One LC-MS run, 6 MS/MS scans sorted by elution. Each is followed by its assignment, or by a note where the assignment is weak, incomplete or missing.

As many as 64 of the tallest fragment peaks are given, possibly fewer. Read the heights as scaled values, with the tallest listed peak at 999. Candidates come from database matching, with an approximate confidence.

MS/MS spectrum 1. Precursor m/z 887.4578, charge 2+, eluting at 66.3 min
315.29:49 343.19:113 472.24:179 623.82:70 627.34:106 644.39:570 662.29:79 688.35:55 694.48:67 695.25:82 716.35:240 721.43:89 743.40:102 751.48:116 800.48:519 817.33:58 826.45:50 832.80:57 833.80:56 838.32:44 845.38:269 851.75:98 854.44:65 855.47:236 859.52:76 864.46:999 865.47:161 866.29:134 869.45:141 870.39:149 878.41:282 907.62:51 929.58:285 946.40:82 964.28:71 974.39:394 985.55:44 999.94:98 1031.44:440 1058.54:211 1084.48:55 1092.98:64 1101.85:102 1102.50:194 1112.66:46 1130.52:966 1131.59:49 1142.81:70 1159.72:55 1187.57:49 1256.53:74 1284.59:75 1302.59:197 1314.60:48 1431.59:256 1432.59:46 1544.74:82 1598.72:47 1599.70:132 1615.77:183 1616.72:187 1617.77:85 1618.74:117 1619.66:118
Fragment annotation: 315.29 = a(1) | 343.19 = b(1) | 472.24 = b(2) | 627.34 = y(6)-NH3 | 644.39 = y(6) | 688.35 = a(4) | 716.35 = b(4) | 743.40 = y(7) | 800.48 = y(8) | 817.33 = a(5) | 845.38 = b(5) | 878.41 = p-H2O²⁺ | 929.58 = y(9) | 946.40 = a(6) | 974.39 = b(6) | 1031.44 = b(7) | 1058.54 = y(10) | 1102.50 = a(8) | 1112.66 = b(8)-H2O | 1130.52 = b(8) | 1131.59 = b(8) iso1 | 1187.57 = y(11) | 1284.59 = y(12)-H2O | 1302.59 = y(12) | 1314.60 = b(10) | 1431.59 = y(13) | 1432.59 = y(13) iso1 | 1599.70 = b(13)
Call: [TMT6plex]-LES[Formyl]EEEGVPSTAIR
Conf.: 0.90
Precursor error: +0.9 ppm
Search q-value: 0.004
From protein: Cyclin-dependent kinase 1 (CDK1, P06493)
Protein positions: 37-50
Protein's organism: Homo sapiens

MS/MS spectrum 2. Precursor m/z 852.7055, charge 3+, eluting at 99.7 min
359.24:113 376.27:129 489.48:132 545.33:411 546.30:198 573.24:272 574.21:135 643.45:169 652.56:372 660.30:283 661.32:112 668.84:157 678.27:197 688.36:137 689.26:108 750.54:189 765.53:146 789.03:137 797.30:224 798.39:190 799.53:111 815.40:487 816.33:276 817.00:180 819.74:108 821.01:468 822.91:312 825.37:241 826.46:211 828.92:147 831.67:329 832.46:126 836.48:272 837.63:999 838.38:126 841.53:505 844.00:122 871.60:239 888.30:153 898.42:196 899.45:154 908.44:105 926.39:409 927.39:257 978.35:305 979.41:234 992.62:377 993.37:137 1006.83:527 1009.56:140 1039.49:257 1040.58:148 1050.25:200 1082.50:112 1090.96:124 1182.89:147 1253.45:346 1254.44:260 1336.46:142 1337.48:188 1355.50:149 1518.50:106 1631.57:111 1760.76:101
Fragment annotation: 573.24 = y(5) | 574.21 = y(5) iso1 | 643.45 = y(11)-H2O²⁺ | 652.56 = y(11)²⁺ | 688.36 = y(6) | 797.30 = b(4)-H2O | 815.40 = b(4) | 816.33 = b(4) iso1 | 825.37 = y(7) | 871.60 = y(14)²⁺ | 908.44 = y(8)-H2O | 926.39 = y(8) | 927.39 = y(8) iso1 | 978.35 = b(5) | 979.41 = b(5) iso1 | 992.62 = b(13)²⁺ | 1039.49 = y(9) | 1040.58 = y(9) iso1 | 1050.25 = b(14)²⁺ | 1253.45 = b(7) | 1254.44 = b(7) iso1 | 1336.46 = b(8)-H2O
Call: [TMT6plex]-FYC[Carbamidomethyl]DYC[Carbamidomethyl]DTYLTHDS[Formyl]PSVR
Conf.: 0.40
Competing matches: [TMT6plex]-FYC[Carbamidomethyl]DYC[Carbamidomethyl]DTYLT[Formyl]HDSPSVR (0.35); [TMT6plex]-FYC[Carbamidomethyl]DYC[Carbamidomethyl]DTYLTHDSPS[Formyl]VR (0.15)
The site of the modification is ambiguous.
From protein: U1 small nuclear ribonucleoprotein C (SNRPC, P09234)
Protein positions: 4-21
Protein's organism: Homo sapiens

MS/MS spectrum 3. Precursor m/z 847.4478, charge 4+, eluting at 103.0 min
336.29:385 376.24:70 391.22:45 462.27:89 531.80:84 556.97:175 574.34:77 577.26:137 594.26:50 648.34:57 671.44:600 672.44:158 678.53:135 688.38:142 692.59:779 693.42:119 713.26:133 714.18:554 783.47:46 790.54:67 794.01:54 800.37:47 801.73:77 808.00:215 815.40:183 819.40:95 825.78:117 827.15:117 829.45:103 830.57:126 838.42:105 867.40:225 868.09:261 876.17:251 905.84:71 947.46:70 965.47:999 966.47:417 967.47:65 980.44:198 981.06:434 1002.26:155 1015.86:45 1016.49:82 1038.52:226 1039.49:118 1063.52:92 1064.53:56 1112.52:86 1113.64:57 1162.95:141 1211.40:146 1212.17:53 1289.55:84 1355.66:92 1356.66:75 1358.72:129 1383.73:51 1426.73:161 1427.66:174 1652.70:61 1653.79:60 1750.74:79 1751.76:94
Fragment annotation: 336.29 = y(4)²⁺ | 376.24 = y(1) | 531.80 = b(9)²⁺ | 556.97 = y(8)²⁺ | 574.34 = y(3) | 594.26 = b(4) | 671.44 = y(4) | 672.44 = y(4) iso1 | 678.53 = b(12)²⁺ | 692.59 = y(11)²⁺ | 714.18 = b(13)²⁺ | 783.47 = y(5)-NH3 | 790.54 = y(13)²⁺ | 800.37 = y(5) | 819.40 = b(7)-H2O or y(14)²⁺ | 827.15 = b(15)²⁺ | 867.40 = y(15)²⁺ | 947.46 = b(8)-H2O | 965.47 = b(8) | 966.47 = b(8) iso1 | 980.44 = y(17)²⁺ | 1002.26 = b(19)²⁺ | 1016.49 = y(18)²⁺ | 1112.52 = y(8) | 1113.64 = y(8) iso1 | 1162.95 = y(21)²⁺ | 1211.40 = y(22)²⁺ | 1355.66 = b(12) | 1356.66 = b(12) iso1 | 1383.73 = y(11) | 1426.73 = b(13) | 1427.66 = b(13) iso1 | 1652.70 = b(15) | 1653.79 = b(15) iso1
Call: [TMT6plex]-YGGSVGSQPPPVAPEPGPVPSSPSQEPPTK[TMT6plex] at M+1
Conf.: 0.75

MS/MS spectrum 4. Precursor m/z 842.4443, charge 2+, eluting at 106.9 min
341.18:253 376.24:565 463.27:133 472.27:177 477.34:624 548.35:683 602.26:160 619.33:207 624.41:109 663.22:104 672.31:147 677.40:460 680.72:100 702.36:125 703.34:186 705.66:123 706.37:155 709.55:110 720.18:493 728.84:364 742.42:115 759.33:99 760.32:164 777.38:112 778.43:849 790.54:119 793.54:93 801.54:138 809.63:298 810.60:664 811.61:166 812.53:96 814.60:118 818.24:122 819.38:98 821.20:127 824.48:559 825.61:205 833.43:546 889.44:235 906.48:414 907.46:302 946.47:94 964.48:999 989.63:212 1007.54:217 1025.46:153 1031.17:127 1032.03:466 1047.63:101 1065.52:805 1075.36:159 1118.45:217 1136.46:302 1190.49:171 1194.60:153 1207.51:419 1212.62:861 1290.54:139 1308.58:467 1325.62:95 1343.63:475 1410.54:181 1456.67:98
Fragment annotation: 341.18 = b(3) | 376.24 = y(1) | 472.27 = b(4) | 477.34 = y(2) | 548.35 = y(3) | 602.26 = b(5)-NH3 | 619.33 = b(5) | 672.31 = y(10)²⁺ | 677.40 = y(4) | 702.36 = b(6)-H2O | 703.34 = b(6)-NH3 | 728.84 = y(11)²⁺ | 759.33 = b(7)-H2O | 760.32 = b(7)-NH3 | 777.38 = b(7) | 778.43 = y(5) | 833.43 = p-H2O²⁺ | 889.44 = y(6)-H2O or b(8)-NH3 | 906.48 = b(8) | 907.46 = y(6) | 946.47 = y(7)-H2O | 964.48 = y(7) | 1007.54 = b(9) | 1065.52 = y(8) | 1118.45 = b(10)-H2O | 1136.46 = b(10) | 1190.49 = b(11)-NH3 | 1194.60 = y(9)-H2O | 1207.51 = b(11) | 1212.62 = y(9) | 1290.54 = b(12)-H2O | 1308.58 = b(12) | 1325.62 = y(10)-H2O | 1343.63 = y(10) | 1456.67 = y(11)
Call: NILMFTGETEATK[TMT6plex]
Conf.: 0.99
Precursor error: -0.7 ppm
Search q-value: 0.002
From protein: RNA polymerase-associated protein CTR9 homolog (CTR9, Q6PD62)
Protein positions: 887-899
Protein's organism: Homo sapiens

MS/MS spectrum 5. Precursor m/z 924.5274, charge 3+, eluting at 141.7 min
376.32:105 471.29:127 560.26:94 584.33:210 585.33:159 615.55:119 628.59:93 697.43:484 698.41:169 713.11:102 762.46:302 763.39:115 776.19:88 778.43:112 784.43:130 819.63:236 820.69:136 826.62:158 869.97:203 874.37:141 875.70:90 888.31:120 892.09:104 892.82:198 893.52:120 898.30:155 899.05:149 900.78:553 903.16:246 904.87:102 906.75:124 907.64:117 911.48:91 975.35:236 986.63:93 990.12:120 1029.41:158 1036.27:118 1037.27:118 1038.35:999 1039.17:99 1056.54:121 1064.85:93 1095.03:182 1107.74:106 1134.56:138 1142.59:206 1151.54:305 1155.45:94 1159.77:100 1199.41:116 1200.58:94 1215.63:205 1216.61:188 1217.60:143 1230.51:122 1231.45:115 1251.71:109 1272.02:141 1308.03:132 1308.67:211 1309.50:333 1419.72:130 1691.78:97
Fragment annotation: 376.32 = y(1) | 471.29 = b(2) | 560.26 = y(8)²⁺ | 584.33 = b(3) | 697.43 = b(4) | 698.41 = b(4) iso1 | 778.43 = b(12)²⁺ | 826.62 = b(13)²⁺ | 893.52 = y(6) | 1134.56 = b(8)
Call: [TMT6plex]-LQLLPPSRPPPEPEPGTMVEK[TMT6plex] at M+1
Conf.: 0.99
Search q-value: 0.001
From protein: Protein Aster-A (GRAMD1A, Q96CP6)
Protein positions: 23-43
Protein's organism: Homo sapiens

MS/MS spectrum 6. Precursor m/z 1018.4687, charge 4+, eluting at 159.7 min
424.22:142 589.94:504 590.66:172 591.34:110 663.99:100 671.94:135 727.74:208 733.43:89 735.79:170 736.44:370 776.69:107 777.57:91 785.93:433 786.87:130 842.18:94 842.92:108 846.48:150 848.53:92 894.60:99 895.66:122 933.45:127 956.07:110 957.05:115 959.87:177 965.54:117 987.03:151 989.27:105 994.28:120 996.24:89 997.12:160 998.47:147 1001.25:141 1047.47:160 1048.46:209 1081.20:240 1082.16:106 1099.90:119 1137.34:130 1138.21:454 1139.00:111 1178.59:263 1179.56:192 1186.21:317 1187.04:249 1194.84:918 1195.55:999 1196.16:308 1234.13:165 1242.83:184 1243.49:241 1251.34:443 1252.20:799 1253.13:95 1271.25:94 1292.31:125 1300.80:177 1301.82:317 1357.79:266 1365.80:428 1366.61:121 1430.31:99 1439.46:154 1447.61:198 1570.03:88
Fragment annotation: 589.94 = b(9)²⁺ | 591.34 = a(4) | 663.99 = y(12)²⁺ | 733.43 = b(5) | 846.48 = b(6) | 894.60 = y(16)²⁺ | 933.45 = b(7) | 1047.47 = b(8) | 1178.59 = b(9) | 1179.56 = b(9) iso1 | 1194.84 = y(21)²⁺ | 1251.34 = y(22)²⁺ | 1300.80 = y(23)²⁺
Call: [TMT6plex]-AM[Oxidation]NGNLSNMYEVLNNNEESLTC[Carbamidomethyl]GIEQHTGENVSR at M+1
Conf.: 0.65
Competing matches: [TMT6plex]-AM[Oxidation]NGNLSN[Deamidated]MYEVLNNNEESLTC[Carbamidomethyl]GIEQHTGENVSR (0.10); [TMT6plex]-AM[Oxidation]NGNLSNMYEVLNNN[Deamidated]EESLTC[Carbamidomethyl]GIEQHTGENVSR (0.05)

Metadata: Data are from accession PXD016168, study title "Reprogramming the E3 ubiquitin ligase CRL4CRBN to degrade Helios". The sample originates from Homo sapiens. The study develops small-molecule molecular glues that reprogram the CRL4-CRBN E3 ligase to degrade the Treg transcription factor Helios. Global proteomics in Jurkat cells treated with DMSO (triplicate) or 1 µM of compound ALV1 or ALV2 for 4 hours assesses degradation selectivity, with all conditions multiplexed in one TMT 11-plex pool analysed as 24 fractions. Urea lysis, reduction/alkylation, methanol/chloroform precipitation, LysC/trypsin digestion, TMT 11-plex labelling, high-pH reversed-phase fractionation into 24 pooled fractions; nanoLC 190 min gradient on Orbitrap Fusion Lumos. Sample details: run type: fraction series; strain: Jurkat; material: cells; health: T-cell acute lymphoblastic leukemia cell line; time: 4 hours; tmt channels: vehicle (DMSO) x3, ALV1 1 µM, ALV2 1 µM; fraction: 2. Proteolytic enzyme: trypsin. Spectra were acquired by CID fragmentation; the instrument was Orbitrap Fusion Lumos. Fragment tolerance: 0.5 m/z.